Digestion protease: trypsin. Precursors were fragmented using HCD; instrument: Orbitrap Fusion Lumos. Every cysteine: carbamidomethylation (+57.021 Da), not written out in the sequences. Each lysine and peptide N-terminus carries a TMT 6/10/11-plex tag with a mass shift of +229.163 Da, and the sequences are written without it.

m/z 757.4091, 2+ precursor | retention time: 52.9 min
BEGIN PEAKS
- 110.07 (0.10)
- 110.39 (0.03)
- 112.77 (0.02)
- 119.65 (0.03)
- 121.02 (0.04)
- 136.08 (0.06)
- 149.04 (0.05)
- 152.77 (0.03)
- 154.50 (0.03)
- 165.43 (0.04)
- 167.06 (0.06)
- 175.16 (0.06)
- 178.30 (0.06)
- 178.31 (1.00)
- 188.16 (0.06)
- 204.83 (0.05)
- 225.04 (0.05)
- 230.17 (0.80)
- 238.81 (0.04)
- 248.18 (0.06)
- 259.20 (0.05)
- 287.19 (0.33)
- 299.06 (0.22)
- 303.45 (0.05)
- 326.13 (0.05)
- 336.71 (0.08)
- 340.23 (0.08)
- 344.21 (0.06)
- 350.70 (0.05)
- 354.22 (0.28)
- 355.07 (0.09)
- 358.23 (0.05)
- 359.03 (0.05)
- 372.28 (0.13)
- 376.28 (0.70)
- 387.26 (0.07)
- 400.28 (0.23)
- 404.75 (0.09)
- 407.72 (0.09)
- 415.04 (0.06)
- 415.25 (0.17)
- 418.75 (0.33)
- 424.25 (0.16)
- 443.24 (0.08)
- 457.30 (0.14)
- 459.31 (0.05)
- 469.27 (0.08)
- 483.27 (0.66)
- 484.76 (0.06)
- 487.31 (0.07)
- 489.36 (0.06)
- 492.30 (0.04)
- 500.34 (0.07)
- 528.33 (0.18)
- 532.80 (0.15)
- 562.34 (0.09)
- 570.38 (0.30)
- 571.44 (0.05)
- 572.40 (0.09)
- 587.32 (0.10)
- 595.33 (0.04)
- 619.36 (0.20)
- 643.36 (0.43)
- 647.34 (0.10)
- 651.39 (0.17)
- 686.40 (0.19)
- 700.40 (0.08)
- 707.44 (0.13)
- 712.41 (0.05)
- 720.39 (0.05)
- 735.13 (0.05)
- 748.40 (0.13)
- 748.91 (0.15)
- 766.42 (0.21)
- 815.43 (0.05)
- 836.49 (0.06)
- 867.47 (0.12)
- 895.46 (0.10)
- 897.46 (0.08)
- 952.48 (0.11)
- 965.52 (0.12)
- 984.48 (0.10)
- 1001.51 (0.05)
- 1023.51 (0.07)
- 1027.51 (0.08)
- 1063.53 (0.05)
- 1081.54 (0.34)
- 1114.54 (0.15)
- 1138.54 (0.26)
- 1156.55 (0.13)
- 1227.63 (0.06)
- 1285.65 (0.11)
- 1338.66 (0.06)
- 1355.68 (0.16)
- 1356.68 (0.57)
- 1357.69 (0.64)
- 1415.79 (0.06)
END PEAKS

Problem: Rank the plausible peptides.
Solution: GISCTFGADK
Conf.: firm

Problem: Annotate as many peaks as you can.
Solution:
mz,ion
230.17,whole tag
259.20,a1
287.19,b1
372.28,a2
376.28,y1
400.28,b2
459.31,a3
487.31,b3
562.34,y3
619.36,y4
647.34,b4
720.39,a5
748.40,b5
748.91,p-NH3 2+
766.42,y5
867.47,y6
895.46,b6
952.48,b7
1023.51,b8
1027.51,y7
1114.54,y8
1138.54,b9
1227.63,y9
Probably co-isolated: GLGLHEEVQPSMDSSTK/3 at m/z 758.40, with b3 457.30, b4 570.38, y4 651.39, b5 707.44, b6 836.49, y6 897.46, b7 965.52, y7 984.48, y8 1081.54